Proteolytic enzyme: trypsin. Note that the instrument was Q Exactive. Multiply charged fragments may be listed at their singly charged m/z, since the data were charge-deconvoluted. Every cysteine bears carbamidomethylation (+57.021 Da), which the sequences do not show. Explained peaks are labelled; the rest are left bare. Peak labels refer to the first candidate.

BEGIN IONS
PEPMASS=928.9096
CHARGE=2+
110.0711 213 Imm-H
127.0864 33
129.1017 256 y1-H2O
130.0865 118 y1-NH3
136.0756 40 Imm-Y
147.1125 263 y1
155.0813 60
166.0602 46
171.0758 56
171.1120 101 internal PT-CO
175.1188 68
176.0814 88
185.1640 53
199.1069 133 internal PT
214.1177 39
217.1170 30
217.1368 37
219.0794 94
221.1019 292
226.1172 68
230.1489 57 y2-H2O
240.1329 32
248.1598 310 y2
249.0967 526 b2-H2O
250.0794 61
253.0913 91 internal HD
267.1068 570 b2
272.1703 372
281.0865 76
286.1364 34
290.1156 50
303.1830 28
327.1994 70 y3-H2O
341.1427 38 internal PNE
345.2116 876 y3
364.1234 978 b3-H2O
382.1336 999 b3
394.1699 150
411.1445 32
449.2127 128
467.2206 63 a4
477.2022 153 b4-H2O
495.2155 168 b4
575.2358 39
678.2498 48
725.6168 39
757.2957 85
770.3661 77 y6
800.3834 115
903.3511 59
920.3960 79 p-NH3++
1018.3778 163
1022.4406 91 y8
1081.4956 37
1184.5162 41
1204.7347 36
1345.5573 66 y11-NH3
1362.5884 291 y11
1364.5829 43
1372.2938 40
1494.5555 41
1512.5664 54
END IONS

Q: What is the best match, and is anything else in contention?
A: EHDLPNEHDYFDPTK (prob. 99%)

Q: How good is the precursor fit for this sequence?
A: Calc. m/z 928.9079, error +1.8 ppm.

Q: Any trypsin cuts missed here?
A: No missed cleavages.